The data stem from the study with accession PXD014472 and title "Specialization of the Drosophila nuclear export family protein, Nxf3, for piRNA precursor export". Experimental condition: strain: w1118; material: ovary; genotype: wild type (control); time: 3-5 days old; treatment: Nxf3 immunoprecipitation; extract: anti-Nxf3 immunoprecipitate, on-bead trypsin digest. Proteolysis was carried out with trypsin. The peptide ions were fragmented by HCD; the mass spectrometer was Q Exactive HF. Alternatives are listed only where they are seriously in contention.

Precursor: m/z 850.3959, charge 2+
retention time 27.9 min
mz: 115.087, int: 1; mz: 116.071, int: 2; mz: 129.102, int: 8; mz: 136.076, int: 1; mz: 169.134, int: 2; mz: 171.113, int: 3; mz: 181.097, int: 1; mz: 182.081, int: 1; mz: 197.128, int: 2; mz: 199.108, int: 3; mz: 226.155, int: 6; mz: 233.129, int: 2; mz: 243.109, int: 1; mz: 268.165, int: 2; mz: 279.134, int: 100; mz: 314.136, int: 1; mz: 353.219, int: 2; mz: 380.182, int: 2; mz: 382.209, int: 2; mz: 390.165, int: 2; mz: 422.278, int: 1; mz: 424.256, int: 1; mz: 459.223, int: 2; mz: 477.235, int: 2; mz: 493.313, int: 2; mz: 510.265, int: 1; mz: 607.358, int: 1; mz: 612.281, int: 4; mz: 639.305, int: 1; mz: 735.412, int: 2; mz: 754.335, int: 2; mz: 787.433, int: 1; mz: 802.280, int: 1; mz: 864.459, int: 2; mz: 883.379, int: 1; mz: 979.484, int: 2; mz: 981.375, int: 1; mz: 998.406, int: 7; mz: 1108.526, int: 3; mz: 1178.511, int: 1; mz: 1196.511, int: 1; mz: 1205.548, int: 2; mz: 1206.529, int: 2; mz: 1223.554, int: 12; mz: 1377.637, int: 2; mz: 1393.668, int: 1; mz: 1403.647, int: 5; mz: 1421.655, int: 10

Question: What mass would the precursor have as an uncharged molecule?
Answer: 1698.777 Da, which is the difference m/z − 1.00728 multiplied by 2.

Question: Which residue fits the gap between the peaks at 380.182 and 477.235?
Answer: The peaks are 97.053 apart, matching proline (P) with residue mass 97.053.

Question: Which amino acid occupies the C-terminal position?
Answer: Tyrosine, i.e. Y.

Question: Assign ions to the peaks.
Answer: [(182.081, "y1 +Y"), (279.134, "y2 +P"), (380.182, "y3 +T"), (477.235, "y4 +P"), (226.155, "b2 +PK"), (422.278, "b4 +PV"), (493.313, "b5 +A"), (607.358, "b6 +N"), (735.412, "b7 +Q"), (864.459, "b8 +E"), (979.484, "b9 +D"), (1108.526, "b10 +E"), (1223.554, "b11 +D"), (612.281, "b11++"), (1421.655, "b13 +PT"), (459.223, "y4-H2O"), (1205.548, "b11-H2O"), (1206.529, "b11-NH3"), (1403.647, "b13-H2O"), (1393.668, "a13"), (169.134, "PV-CO internal"), (171.113, "VA internal"), (181.097, "PT-H2O internal"), (197.128, "PV internal"), (199.108, "PT internal"), (243.109, "NQ internal"), (268.165, "PVA internal"), (314.136, "DPT internal"), (382.209, "PVAN internal"), (510.265, "PVANQ internal"), (136.076, "immonium Y")]

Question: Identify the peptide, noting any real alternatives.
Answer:
- PKPVANQEDEDPTPY, very high, 99%

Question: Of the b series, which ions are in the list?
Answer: b2, b4, b5, b6, b7, b8, b9, b10, b11 and b13.

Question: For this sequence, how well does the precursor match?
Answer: Against the calculated m/z of 850.3941, the error is +2.1 ppm.

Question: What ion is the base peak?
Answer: m/z 279.134 = y2; the last 2 residues (PY), charge 1+.